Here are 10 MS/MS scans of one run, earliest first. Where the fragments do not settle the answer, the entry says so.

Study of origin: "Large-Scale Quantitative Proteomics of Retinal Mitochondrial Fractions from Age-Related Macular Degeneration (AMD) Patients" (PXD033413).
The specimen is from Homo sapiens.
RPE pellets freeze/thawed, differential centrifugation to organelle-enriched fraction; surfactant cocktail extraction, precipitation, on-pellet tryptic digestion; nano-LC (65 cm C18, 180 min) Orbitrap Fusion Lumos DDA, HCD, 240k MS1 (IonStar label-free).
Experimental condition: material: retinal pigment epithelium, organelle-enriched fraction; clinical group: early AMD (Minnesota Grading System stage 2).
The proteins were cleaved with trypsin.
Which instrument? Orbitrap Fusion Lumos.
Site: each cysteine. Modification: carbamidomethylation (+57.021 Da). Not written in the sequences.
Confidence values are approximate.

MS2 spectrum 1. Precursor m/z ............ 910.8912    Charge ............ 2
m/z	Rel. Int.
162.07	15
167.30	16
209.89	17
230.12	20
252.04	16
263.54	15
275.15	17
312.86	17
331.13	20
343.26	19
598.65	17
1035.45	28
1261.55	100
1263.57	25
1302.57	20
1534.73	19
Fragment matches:
y10	1035.45
y12	1261.55
b4	331.13
Candidate sequences:
1) SGGETQPEGEGETETQGK (confidence 0.60)
2) something unlisted (confidence 0.40)

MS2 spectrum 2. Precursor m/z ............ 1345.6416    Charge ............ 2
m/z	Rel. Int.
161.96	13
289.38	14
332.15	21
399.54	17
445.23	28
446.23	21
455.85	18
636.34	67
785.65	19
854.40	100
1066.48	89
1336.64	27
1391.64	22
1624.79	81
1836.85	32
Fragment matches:
y4	446.23
y8	854.40
y10	1066.48
y13	1391.64
b3	332.15
b4	445.23
b15	1624.79
precursor-H2O²⁺	1336.64
Candidate sequences:
1) GHHLPSENLGKEPLDPDPSHSPSDK (confidence 0.90)
Calculated monoisotopic mass: 2689.2732 Da
Intensity explained: 68%
Bond coverage: 6 of 24

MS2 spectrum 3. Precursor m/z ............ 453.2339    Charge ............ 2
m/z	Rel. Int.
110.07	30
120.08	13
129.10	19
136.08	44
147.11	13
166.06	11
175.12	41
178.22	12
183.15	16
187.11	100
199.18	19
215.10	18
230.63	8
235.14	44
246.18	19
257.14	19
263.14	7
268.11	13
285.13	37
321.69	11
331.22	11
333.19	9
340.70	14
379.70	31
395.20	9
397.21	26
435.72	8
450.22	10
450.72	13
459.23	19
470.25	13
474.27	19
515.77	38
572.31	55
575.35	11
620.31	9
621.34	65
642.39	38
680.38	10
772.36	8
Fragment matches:
y1	147.11
y2	333.19
y3	470.25
y5	680.38
y5²⁺	340.70
y1-H2O	129.10
imm. H	110.07
Candidate sequences:
1) [Gln->pyro-Glu]-QNPIHWK (confidence 0.80)
2) FHFAIDR (confidence 0.15)
Another sequence also explains some of the peaks.

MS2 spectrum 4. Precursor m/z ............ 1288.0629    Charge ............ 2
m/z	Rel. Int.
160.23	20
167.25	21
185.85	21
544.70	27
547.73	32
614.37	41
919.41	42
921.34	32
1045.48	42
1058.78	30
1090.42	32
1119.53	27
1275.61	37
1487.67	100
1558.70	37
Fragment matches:
y8	919.41
y11	1275.61
y13	1487.67
y14	1558.70
Candidate sequences:
1) SNSDNNLNASAPDWAVCSTATSHR (confidence 0.60)
2) something unlisted (confidence 0.40)

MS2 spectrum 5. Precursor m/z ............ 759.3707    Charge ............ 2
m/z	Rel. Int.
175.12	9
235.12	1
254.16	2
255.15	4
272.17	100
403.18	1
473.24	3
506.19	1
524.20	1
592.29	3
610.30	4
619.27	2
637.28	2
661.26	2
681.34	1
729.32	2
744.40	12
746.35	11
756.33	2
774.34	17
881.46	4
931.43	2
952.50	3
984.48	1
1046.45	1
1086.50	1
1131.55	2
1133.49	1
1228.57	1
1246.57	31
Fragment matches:
y1	175.12
y2	272.17
y6	744.40
y7	881.46
y8	952.50
b4	403.18
b6	637.28
b7	774.34
b9	984.48
b10	1131.55
b11	1246.57
y2-H2O	254.16
y2-NH3	255.15
b6-H2O	619.27
b7-H2O	756.33
b11-H2O	1228.57
a7	746.35
internal HP	235.12
internal PLFD	473.24
Candidate sequences:
1) LSDSYAHPLFDPR (confidence 0.99)
Calculated monoisotopic mass: 1516.7310 Da
Intensity explained: 91%
Bond coverage: 8 of 12

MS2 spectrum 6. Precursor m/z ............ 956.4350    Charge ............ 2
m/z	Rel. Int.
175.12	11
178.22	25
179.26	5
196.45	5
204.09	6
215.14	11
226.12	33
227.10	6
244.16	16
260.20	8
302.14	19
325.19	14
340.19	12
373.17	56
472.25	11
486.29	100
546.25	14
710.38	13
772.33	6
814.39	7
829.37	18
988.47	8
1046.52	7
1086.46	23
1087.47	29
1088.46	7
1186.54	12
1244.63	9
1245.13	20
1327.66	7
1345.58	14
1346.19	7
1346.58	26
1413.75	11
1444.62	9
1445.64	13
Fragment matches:
y1	175.12
y5	546.25
y7	772.33
y8	829.37
y11	1086.46
y13	1345.58
y14	1444.62
b3	340.19
a2	215.14
y11 13C	1087.47
Candidate sequences:
1) ELPQVCVGAEGPEGPGCR (confidence 0.90)
Calculated monoisotopic mass: 1910.8615 Da
Intensity explained: 25%
Bond coverage: 8 of 17

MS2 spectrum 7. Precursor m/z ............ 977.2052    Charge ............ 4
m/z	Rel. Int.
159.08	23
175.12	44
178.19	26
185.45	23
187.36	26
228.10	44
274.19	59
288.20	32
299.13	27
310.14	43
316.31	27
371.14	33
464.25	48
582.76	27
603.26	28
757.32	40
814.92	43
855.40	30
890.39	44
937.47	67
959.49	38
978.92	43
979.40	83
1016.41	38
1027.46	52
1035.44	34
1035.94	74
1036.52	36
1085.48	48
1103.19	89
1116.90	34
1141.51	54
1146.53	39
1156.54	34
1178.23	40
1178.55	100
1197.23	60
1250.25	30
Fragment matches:
y1	175.12
y4	603.26
y7	890.39
y8	1027.46
y9²⁺	582.76
y12²⁺	757.32
y16²⁺	978.92
y17²⁺	1035.44
y19²⁺	1141.51
y31³⁺	1178.23
y32³⁺	1197.23
b2	159.08
b3-H2O	228.10
b4-H2O	299.13
y17²⁺ 13C	1035.94
Candidate sequences:
1) ASSAGPEGGGVRPEQPFIVLGQEEYGEHHSSIMHCR (confidence 0.90)
Calculated monoisotopic mass: 3904.8010 Da
Intensity explained: 38%
Bond coverage: 12 of 35

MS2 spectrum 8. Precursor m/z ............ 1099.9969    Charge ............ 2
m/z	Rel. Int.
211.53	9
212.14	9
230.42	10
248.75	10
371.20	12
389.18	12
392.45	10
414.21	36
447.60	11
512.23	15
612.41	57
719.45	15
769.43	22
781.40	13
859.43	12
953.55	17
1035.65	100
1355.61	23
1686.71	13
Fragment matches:
y4	512.23
y7	781.40
y13	1355.61
y16	1686.71
b3	414.21
Candidate sequences:
1) IYHVDDTPSGSMDGVLDYSK (confidence 0.90)
Calculated monoisotopic mass: 2197.9838 Da
Intensity explained: 25%
Bond coverage: 5 of 19

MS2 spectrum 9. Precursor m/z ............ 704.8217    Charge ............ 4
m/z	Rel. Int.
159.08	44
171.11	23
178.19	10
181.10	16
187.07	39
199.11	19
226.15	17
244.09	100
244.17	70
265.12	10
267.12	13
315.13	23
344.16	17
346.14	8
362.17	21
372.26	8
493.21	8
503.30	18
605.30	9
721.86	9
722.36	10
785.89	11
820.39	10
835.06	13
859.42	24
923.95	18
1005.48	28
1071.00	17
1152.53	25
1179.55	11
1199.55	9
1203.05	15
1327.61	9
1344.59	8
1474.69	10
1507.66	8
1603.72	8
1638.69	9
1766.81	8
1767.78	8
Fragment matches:
y2	244.17
y3	372.26
y4	503.30
y12²⁺	721.86
y13²⁺	785.89
y14²⁺	859.42
y15²⁺	923.95
y16²⁺	1005.48
y17²⁺	1071.00
y18²⁺	1152.53
y19²⁺	1203.05
b2	187.07
b3	244.09
b4	315.13
y2-H2O	226.15
a2	159.08
internal PT-CO	171.11
internal PT-H2O	181.10
internal PT	199.11
internal TY	265.12
internal PTY-H2O	344.16
internal PTY	362.17
internal PTYM	493.21
y12²⁺ 13C	722.36
Candidate sequences:
1) DAGAPTYMYEFQYRPSFSSDMKPK (confidence 0.99)
Calculated monoisotopic mass: 2815.2622 Da
Intensity explained: 79%
Bond coverage: 14 of 23

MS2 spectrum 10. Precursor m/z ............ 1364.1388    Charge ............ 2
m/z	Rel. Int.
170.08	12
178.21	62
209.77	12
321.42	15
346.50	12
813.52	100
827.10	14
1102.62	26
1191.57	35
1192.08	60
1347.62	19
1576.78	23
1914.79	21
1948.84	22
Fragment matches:
y7	813.52
y10	1102.62
y14	1576.78
y21²⁺	1191.57
b17	1914.79
y21²⁺ 13C	1192.08
Candidate sequences:
1) [Gln->pyro-Glu]-QSFPPVCTHNMLDDSSDPILTTIR (confidence 0.60)
2) something unlisted (confidence 0.40)